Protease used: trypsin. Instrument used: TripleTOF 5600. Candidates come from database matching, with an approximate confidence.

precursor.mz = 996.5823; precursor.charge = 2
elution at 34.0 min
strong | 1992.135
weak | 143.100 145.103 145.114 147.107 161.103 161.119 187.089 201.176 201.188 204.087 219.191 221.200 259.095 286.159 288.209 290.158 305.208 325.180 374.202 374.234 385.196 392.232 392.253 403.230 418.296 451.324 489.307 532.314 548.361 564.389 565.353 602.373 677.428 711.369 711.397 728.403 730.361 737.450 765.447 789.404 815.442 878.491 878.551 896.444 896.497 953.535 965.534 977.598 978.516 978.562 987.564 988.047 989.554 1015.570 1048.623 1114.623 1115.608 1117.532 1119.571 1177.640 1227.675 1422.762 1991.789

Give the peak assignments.
451.324 → y(1)
489.307 → b(2)
565.353 → y(3)
602.373 → b(3)
711.397 → y(4)-NH3
737.450 → a(4)
765.447 → b(4)
815.442 → y(5)
977.598 → b(6)
987.564 → parent-H2O++
988.047 → parent-NH3++
1048.623 → b(7)
1114.623 → y(8)
1227.675 → y(9)

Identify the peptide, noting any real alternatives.
* [+304.2054]-SPLYIVAESYGGK[+304.2054] (confident, 99%)

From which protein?
Carboxypeptidase (Ahy_A03g016980, A0A445E4U9), residues 155 to 167; it is shared, with other genes numbering 1.

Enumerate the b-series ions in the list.
b2, b3, b4, b6 and b7.

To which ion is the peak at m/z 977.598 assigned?
The peak at m/z 977.598 is the ion b(6), which here means the first 6 residues (SPLYIV), charge 1+.